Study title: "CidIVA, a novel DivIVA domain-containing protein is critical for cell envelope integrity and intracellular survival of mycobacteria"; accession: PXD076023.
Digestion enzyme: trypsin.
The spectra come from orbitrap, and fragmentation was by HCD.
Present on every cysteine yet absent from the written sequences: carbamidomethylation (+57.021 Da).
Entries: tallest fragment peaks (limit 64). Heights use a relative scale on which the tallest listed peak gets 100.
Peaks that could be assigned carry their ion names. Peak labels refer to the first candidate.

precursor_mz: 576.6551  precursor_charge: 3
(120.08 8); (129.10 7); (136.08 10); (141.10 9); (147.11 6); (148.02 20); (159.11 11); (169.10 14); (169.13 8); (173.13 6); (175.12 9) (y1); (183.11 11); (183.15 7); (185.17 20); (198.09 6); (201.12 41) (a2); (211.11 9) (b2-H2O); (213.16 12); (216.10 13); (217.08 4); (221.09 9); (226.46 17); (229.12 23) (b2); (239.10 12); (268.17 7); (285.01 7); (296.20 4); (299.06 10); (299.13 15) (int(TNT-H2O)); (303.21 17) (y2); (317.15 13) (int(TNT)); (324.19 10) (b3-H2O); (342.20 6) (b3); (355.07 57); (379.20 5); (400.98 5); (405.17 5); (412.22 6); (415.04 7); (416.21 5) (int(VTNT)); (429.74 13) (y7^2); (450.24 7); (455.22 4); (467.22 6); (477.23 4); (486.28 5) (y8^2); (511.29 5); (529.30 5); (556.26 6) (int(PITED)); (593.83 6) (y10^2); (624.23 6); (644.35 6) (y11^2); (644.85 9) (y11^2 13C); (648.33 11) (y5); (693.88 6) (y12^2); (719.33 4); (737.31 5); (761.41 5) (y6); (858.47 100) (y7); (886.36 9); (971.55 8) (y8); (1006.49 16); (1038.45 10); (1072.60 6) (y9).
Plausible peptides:
1. EVIVTNTLPITEDKR [99%]
Mods: none
Chemical formula: C75H130N20O26
Intensity explained: 45%
Cleavages seen: 11 of 14
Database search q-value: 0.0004
Observed mass: 1726.943 Da